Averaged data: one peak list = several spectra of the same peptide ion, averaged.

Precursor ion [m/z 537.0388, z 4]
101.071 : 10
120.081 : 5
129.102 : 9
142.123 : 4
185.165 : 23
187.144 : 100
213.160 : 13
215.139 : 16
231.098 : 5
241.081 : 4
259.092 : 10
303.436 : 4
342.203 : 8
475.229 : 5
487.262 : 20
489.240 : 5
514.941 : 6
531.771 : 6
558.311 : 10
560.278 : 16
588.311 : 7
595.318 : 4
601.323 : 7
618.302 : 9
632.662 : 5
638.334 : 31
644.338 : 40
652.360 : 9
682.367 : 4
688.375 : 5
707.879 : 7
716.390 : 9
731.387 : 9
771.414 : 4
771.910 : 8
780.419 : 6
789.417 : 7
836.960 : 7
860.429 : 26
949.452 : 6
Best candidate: TIEELQQKILC[Carbamidomethyl]TKAENAR - almost certain
Modifications: carbamidomethylation on C11
Chemical formula: C90H157N27O31S
Bond coverage: 13 of 17
Stretches of unproven order: T1-I2, E15-R18
Marked peaks: immonium Q 101.07; a2 187.14; b2 215.14; internal EE-CO 231.10; internal EE-H2O 241.08; internal EE 259.09; y8(2+) 475.23; y4 489.24; y9(2+) 531.77; y14(3+) 558.31; y5 560.28; y10(2+) 588.31; y15(3+) 601.32; y16(3+) 644.34; y11(2+) 652.36; y6 688.38; y12-NH3(2+) 707.88; y12(2+) 716.39; y7-H2O 771.41; y13-NH3(2+) 771.91; y13(2+) 780.42; y7 789.42; y14(2+) 836.96; y8 949.45

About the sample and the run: Origin (species): Escherichia coli. The data were collected using HCD fragmentation.